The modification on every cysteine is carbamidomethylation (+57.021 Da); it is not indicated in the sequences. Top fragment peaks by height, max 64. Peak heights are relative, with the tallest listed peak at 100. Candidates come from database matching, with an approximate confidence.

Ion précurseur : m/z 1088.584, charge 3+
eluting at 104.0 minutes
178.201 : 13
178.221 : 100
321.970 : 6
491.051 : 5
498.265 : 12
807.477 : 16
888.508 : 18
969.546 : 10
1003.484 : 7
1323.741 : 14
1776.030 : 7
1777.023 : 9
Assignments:
ion	m/z
y4	498.265
y7	807.477
y12	1323.741
y15	1776.030
y15++	888.508
y15 isotope	1777.023
Top hit: TGTLTEDGLDVMGVVPLK[+114.0429]GQAFLPLVPEPR (confidence 0.60); else something else (confidence 0.40)

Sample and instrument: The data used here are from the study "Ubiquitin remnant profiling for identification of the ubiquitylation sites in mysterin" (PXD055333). Organism(s): Homo sapiens. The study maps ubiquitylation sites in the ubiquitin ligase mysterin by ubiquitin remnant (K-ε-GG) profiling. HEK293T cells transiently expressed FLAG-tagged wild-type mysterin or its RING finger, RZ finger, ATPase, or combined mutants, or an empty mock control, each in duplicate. Recorded for this sample: strain: HEK293T; material: cells; genotype: mysterin wild type overexpression; extract: K-ε-GG ubiquitin remnant peptide enrichment. Enzyme used for proteolysis: trypsin. Instrument: Orbitrap Fusion Lumos, HCD.